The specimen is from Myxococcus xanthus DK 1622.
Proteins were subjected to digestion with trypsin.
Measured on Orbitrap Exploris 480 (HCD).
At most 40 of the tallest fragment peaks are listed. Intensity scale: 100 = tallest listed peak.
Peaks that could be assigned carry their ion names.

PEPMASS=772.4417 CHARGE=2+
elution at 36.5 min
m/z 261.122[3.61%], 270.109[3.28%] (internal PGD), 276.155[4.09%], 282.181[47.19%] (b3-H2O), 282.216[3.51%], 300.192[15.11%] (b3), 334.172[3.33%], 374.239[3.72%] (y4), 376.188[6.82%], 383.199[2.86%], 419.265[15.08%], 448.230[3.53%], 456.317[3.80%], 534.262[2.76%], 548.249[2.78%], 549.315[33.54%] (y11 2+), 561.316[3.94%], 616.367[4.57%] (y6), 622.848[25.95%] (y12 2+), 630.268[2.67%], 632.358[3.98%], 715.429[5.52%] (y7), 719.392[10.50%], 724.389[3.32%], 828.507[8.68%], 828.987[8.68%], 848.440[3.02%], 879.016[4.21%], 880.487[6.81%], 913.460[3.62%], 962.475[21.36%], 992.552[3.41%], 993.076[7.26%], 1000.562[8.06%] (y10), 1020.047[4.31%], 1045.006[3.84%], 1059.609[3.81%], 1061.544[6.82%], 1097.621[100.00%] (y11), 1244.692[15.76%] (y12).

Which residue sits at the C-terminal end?
Lysine, K.

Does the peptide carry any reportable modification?
Negative.

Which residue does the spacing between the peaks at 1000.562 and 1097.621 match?
Spacing 97.059 -> proline (P), residue mass 97.053.

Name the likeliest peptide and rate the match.
LSVFPGDLVLEGVAK
Posterior probability: 0.99
Likely co-fragmented peptide: GTPGMTGADLENLVNESALMAAR, 3+, precursor 773.37. Ions: 448.230 = y4; 561.316 = y5; 632.358 = y6; 719.392 = y7; 962.475 = y9; 1061.544 = y10